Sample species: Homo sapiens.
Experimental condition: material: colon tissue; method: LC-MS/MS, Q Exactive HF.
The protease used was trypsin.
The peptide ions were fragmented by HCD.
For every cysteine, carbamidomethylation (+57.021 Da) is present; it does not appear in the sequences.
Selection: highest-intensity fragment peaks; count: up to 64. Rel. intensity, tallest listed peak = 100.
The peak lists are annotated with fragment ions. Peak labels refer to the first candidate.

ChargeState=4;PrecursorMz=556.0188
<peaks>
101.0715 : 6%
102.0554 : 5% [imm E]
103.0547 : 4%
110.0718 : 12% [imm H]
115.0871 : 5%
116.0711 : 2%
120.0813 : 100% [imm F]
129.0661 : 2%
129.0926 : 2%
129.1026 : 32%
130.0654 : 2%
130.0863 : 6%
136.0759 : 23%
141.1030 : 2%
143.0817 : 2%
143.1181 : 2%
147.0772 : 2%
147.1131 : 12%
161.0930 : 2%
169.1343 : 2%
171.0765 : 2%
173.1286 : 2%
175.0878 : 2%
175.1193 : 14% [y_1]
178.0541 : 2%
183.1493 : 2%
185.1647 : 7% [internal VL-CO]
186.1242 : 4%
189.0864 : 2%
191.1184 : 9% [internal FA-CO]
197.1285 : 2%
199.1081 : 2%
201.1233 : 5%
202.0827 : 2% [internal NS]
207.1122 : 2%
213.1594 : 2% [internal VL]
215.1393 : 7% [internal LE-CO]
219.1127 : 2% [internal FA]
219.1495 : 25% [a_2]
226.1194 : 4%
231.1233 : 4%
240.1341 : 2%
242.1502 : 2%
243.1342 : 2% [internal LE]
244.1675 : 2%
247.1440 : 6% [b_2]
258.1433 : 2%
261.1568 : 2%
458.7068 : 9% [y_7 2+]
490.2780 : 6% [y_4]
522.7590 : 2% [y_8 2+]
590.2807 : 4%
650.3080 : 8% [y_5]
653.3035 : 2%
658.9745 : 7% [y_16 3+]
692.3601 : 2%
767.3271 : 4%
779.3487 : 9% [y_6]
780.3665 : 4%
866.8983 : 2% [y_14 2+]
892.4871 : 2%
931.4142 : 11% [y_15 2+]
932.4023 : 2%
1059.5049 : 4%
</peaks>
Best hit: FVLENSSREDKHECPFAR (near certain, 99%)
Calculated monoisotopic mass: 2220.0382 Da
Mass error: +3.5 ppm
Matched intensity: 59%
Bond coverage: 9 of 17
Protein: Engulfment and cell motility protein 3 (ELMO3, Q96BJ8)
Neutral mass: 2220.046 Da